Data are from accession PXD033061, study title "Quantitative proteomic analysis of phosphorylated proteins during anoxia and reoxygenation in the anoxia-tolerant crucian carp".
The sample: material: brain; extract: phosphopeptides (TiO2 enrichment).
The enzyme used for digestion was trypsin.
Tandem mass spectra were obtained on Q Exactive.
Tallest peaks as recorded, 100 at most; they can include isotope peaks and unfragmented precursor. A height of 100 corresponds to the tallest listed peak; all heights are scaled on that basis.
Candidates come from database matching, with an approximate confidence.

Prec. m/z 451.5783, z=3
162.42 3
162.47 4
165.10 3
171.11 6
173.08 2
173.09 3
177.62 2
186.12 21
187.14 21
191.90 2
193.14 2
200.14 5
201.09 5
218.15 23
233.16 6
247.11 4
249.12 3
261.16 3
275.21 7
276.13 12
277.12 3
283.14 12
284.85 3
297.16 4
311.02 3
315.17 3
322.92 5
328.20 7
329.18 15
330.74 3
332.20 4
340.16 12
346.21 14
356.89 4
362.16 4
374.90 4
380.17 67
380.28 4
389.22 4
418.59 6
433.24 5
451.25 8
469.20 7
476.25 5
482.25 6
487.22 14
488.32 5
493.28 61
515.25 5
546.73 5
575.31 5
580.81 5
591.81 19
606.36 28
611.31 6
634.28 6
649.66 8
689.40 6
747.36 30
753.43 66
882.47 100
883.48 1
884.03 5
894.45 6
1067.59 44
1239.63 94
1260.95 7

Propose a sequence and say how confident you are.
1. LGDGKEFLFQAK [0.99]

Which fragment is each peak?
171.11 [b2], 186.12 [GK internal], 200.14 [y2-H2O], 218.15 [y2], 233.16 [FL-CO internal], 249.12 [EF-CO internal], 261.16 [FL internal], 276.13 [FQ internal], 277.12 [EF internal], 297.16 [GKE-H2O internal], 315.17 [GKE internal], 328.20 [y3-H2O], 329.18 [y3-NH3], 346.21 [y3], 389.22 [LFQ internal], 476.25 [y4-NH3], 493.28 [y4], 591.81 [y10 2+], 606.36 [y5], 611.31 [y11-H2O 2+], 747.36 [b7], 753.43 [y6], 882.47 [y7], 883.48 [y7 isotope], 1067.59 [y9], 1239.63 [y11]

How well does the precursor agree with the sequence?
-0.4 ppm, based on a calculated m/z of 451.5785.